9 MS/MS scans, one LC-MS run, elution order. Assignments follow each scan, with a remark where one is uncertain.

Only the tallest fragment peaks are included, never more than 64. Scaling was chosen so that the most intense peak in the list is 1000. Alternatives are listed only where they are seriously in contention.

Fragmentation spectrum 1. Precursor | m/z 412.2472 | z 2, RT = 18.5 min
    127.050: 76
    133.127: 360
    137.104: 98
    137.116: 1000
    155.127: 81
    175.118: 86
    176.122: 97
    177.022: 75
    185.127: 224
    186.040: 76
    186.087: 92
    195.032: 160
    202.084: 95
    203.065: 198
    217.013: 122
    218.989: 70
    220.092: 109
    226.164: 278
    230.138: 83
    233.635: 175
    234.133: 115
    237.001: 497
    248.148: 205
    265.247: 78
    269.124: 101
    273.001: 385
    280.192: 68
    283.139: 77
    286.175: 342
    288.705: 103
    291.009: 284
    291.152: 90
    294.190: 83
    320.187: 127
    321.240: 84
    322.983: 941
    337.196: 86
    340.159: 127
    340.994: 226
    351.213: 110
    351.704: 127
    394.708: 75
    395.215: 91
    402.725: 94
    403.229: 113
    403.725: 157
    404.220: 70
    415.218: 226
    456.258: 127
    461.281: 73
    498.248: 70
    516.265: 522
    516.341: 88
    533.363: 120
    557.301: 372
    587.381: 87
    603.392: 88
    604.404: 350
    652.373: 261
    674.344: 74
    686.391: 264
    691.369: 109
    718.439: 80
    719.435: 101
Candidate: K(+4.03)K(+4.03)GPNANS
Certainty: 75%
Other candidates: another sequence or form (confidence 25%)
Observed mass: 822.480 Da
What each peak is:
- 220.092: y2
- 691.369: y7
- 265.247: b2
- 533.363: b5
- 604.404: b6
- 718.439: b7
- 202.084: y2-H2O
- 203.065: y2-NH3
- 674.344: y7-NH3
- 516.341: b5-NH3
- 587.381: b6-NH3
- 294.190: b6-NH3 2+
- 351.213: b7-NH3 2+

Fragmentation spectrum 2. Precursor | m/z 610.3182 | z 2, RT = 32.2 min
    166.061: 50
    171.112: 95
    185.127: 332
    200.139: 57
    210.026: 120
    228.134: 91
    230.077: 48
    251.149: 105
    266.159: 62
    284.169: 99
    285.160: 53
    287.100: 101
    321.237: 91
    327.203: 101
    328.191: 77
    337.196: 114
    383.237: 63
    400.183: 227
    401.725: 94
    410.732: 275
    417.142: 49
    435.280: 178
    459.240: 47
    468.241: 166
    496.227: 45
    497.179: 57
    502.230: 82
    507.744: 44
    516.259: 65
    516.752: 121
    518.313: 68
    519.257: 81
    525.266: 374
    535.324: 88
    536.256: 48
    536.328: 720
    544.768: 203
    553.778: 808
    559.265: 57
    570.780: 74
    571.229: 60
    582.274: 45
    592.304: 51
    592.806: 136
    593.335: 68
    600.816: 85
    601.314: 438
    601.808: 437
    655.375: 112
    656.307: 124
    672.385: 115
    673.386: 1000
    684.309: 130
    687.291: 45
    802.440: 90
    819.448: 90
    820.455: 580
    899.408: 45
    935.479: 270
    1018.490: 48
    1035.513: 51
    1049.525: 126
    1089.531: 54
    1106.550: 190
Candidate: LGNDFHTNK(+8.01)R(+10.01)
Certainty: 99%
Other candidates: none in contention
PTMs: a heavy SILAC label on K9 and a heavy SILAC label on R10
Explained intensity: 77%
Observed mass: 1218.622 Da
What each peak is:
- 185.127: y1
- 321.237: y2
- 435.280: y3
- 536.328: y4
- 673.386: y5
- 337.196: y5 2+
- 820.455: y6
- 410.732: y6 2+
- 935.479: y7
- 468.241: y7 2+
- 1049.525: y8
- 525.266: y8 2+
- 1106.550: y9
- 553.778: y9 2+
- 171.112: b2
- 400.183: b4
- 684.309: b6
- 899.408: b8
- 1035.513: b9
- 518.313: y4-H2O
- 655.375: y5-H2O
- 328.191: y5-H2O 2+
- 802.440: y6-H2O
- 401.725: y6-H2O 2+
- 459.240: y7-H2O 2+
- 516.259: y8-H2O 2+
- 516.752: y8-NH3 2+
- 544.768: y9-H2O 2+
- 1018.490: b9-NH3
- 601.314: precursor-H2O 2+
- 601.808: precursor-NH3 2+
- 230.077: internal-ND
- 287.100: internal-GND

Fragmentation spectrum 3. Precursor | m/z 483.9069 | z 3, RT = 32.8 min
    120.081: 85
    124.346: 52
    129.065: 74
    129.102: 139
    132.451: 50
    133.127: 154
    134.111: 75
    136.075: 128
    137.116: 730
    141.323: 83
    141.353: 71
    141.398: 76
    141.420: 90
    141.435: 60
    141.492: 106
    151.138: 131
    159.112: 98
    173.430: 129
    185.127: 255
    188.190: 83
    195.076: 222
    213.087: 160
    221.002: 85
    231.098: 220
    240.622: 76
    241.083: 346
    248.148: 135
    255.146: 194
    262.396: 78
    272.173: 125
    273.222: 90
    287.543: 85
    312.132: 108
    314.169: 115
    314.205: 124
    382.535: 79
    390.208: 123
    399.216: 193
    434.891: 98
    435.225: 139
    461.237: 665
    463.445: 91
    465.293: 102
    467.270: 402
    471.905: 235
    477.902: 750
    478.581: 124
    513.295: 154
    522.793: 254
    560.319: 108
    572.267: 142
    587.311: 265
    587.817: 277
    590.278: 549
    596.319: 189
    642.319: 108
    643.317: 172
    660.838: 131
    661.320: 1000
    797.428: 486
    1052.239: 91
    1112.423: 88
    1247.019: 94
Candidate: EEEEK(+8.01)K(+8.01)AEFER(+10.01)
Certainty: 99%
Other candidates: none in contention
PTMs: a heavy SILAC label on K5, a heavy SILAC label on K6 and a heavy SILAC label on R11
Explained intensity: 55%
Observed mass: 1448.699 Da
What each peak is:
- 185.127: y1
- 314.169: y2
- 461.237: y3
- 590.278: y4
- 661.320: y5
- 797.428: y6
- 399.216: y6 2+
- 467.270: y7 2+
- 596.319: y9 2+
- 660.838: y10 2+
- 572.267: y4-H2O
- 643.317: y5-H2O
- 390.208: y6-H2O 2+
- 522.793: y8-H2O 2+
- 587.311: y9-H2O 2+
- 241.083: b2-H2O
- 231.098: a2
- 477.902: precursor-H2O 3+
- 120.081: F immonium
- 587.817: y9-H2O 2+ isotope

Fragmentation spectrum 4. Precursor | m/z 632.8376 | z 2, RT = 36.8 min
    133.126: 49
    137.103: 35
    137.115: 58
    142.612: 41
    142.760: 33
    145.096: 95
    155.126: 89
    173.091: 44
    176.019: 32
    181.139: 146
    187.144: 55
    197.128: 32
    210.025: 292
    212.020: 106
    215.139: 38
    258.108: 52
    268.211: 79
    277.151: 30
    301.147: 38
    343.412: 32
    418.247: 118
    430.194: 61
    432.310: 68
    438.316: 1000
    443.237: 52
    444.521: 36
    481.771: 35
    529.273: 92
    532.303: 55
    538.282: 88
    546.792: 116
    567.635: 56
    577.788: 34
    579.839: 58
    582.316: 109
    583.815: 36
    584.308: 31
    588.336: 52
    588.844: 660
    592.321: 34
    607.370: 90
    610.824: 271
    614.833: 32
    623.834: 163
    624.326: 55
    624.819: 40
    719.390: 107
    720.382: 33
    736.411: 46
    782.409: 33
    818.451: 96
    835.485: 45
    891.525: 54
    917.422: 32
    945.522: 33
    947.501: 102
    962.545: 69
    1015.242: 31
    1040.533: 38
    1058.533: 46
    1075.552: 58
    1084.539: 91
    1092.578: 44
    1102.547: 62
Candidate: TAQEVETYR(+6.02)R(+6.02)
Certainty: 99%
Other candidates: none in contention
PTMs: a heavy SILAC label on R9 and a heavy SILAC label on R10
Explained intensity: 29%
Observed mass: 1263.661 Da
What each peak is:
- 181.139: y1
- 607.370: y4
- 736.411: y5
- 835.485: y6
- 418.247: y6 2+
- 1092.578: y8
- 546.792: y8 2+
- 582.316: y9 2+
- 173.091: b2
- 301.147: b3
- 430.194: b4
- 1084.539: b9
- 719.390: y5-NH3
- 818.451: y6-NH3
- 947.501: y7-NH3
- 1075.552: y8-NH3
- 538.282: y8-NH3 2+
- 145.096: a2
- 623.834: precursor-H2O 2+
- 624.326: precursor-NH3 2+

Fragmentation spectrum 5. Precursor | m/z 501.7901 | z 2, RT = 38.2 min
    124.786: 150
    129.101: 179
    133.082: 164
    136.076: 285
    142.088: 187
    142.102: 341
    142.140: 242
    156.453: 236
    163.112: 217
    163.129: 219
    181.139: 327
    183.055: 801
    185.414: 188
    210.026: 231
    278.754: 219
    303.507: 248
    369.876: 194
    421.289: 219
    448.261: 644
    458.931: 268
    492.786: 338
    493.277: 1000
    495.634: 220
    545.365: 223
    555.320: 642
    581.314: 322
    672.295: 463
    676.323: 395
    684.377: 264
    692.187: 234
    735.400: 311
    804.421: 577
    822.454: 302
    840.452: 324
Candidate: R(+6.02)LGDSSLSR(+6.02)
Certainty: 99%
Other candidates: none in contention
PTMs: a heavy SILAC label on R1 and a heavy SILAC label on R9
Explained intensity: 31%
Observed mass: 1001.566 Da
What each peak is:
- 181.139: y1
- 555.320: y5
- 840.452: y8
- 448.261: b4
- 163.129: y1-H2O
- 492.786: precursor-H2O 2+
- 493.277: precursor-NH3 2+

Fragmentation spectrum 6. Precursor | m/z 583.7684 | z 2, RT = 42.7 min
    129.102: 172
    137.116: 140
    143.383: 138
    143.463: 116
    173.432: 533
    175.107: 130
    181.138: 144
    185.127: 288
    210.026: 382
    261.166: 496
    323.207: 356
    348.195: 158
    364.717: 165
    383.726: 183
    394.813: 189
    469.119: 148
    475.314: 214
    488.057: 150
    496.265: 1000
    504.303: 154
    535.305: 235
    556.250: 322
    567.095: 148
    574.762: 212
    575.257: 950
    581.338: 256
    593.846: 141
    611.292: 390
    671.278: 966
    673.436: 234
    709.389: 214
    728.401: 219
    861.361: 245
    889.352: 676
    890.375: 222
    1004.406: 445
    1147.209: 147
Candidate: R(+6.02)DYDDMSPR(+6.02)
Certainty: 99%
Other candidates: none in contention
PTMs: a heavy SILAC label on R1 and a heavy SILAC label on R9
Explained intensity: 51%
Observed mass: 1165.522 Da
What each peak is:
- 181.138: y1
- 496.265: y4
- 611.292: y5
- 1004.406: y8
- 556.250: b4
- 671.278: b5
- 889.352: b7
- 261.166: y2-NH3
- 348.195: y3-NH3
- 574.762: precursor-H2O 2+
- 575.257: precursor-NH3 2+

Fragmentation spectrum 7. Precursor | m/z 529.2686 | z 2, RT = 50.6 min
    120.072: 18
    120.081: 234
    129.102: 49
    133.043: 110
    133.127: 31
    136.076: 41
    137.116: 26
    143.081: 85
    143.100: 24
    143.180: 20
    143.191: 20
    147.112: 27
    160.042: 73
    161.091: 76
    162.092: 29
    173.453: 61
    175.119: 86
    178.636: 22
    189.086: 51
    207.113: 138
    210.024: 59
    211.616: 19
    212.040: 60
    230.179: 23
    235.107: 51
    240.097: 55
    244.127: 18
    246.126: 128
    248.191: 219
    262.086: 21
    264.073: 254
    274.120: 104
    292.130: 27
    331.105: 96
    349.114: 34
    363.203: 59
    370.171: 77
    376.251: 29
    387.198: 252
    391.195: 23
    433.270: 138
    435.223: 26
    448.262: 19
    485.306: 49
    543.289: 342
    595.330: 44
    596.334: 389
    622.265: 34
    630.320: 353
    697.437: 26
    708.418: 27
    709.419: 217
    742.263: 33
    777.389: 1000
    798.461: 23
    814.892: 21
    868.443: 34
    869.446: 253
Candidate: STC(+57.02)IYGGAPK(+4.03)
Certainty: 99%
Other candidates: none in contention
PTMs: carbamidomethylation on C3 and a SILAC label on K10
Explained intensity: 30%
Observed mass: 1056.523 Da
What each peak is:
- 248.191: y2
- 376.251: y4
- 433.270: y5
- 596.334: y6
- 709.419: y7
- 869.446: y8
- 435.223: y8 2+
- 189.086: b2
- 349.114: b3
- 133.127: y1-H2O
- 230.179: y2-H2O
- 331.105: b3-H2O
- 161.091: a2
- 391.195: internal-IYGG
- 133.043: C(cam) immonium
- 136.076: Y immonium

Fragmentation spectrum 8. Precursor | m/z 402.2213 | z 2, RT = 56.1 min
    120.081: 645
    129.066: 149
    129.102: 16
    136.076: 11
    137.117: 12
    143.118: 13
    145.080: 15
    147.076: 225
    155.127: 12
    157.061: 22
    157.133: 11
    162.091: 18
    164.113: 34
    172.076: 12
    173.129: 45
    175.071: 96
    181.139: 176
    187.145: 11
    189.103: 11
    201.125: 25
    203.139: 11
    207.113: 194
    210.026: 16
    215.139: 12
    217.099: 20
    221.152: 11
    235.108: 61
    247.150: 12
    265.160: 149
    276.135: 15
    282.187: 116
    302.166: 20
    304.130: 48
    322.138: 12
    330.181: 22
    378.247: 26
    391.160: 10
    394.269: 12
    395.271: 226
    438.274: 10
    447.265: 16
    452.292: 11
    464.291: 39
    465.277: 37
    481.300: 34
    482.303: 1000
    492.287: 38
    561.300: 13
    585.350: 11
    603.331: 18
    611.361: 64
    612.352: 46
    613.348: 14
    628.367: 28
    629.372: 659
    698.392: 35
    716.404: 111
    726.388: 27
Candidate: SSFSITR(+6.02)
Certainty: 99%
Other candidates: none in contention
PTMs: a heavy SILAC label on R7
Explained intensity: 86%
Observed mass: 802.428 Da
What each peak is:
- 181.139: y1
- 282.187: y2
- 395.271: y3
- 482.303: y4
- 629.372: y5
- 716.404: y6
- 175.071: b2
- 322.138: b3
- 164.113: y1-NH3
- 265.160: y2-NH3
- 378.247: y3-NH3
- 464.291: y4-H2O
- 465.277: y4-NH3
- 611.361: y5-H2O
- 698.392: y6-H2O
- 157.061: b2-H2O
- 304.130: b3-H2O
- 391.160: b4-H2O
- 147.076: a2
- 173.129: internal-SI-CO
- 187.145: internal-IT-CO
- 201.125: internal-SI
- 207.113: internal-SF-CO
- 215.139: internal-IT
- 217.099: internal-SF-H2O
- 235.108: internal-SF
- 120.081: F immonium

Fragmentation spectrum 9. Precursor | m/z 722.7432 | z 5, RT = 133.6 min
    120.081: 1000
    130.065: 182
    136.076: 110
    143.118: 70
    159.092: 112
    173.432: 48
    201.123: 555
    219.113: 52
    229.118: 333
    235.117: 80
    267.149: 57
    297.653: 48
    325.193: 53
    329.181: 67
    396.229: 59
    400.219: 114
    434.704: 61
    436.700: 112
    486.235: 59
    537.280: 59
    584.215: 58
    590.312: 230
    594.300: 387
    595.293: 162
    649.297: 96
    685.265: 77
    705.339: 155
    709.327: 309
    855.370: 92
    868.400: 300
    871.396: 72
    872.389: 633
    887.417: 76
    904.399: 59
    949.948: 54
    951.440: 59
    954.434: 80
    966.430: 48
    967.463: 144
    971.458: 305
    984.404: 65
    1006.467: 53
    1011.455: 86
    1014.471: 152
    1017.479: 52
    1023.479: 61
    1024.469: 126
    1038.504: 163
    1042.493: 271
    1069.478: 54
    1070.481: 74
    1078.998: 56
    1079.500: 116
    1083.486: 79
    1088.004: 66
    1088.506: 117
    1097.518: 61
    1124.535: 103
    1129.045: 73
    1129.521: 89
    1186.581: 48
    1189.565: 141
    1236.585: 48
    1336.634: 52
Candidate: VEMEDAHTAVVGIPHGLEDWSFFAVYDGHAGSR(+10.01)
Certainty: 90%
Other candidates: none in contention
PTMs: a heavy SILAC label on R33
Explained intensity: 62%
Observed mass: 3608.680 Da
What each peak is:
- 329.181: y3
- 400.219: y4
- 537.280: y5
- 594.300: y6
- 297.653: y6 2+
- 709.327: y7
- 872.389: y8
- 436.700: y8 2+
- 971.458: y9
- 486.235: y9 2+
- 1042.493: y10
- 1189.565: y11
- 595.293: y11 2+
- 1336.634: y12
- 1129.521: y20 2+
- 229.118: b2
- 984.404: b9
- 1083.486: b10
- 855.370: y8-NH3
- 954.434: y9-NH3
- 201.123: a2
- 219.113: internal-FA
- 235.117: internal-PH
- 649.297: internal-PHGLED
- 120.081: F immonium
- 136.076: Y immonium
- 159.092: W immonium

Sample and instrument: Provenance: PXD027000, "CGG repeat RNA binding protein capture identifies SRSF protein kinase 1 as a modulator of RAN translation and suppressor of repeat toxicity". The sample was obtained from Homo sapiens. Conditions of this sample: strain: HEK293T; material: cells; extract: FLAG pull-down of PP7-tagged RNA. Peptides were produced with trypsin as the protease. The spectra come from Orbitrap Fusion, and fragmentation was by HCD.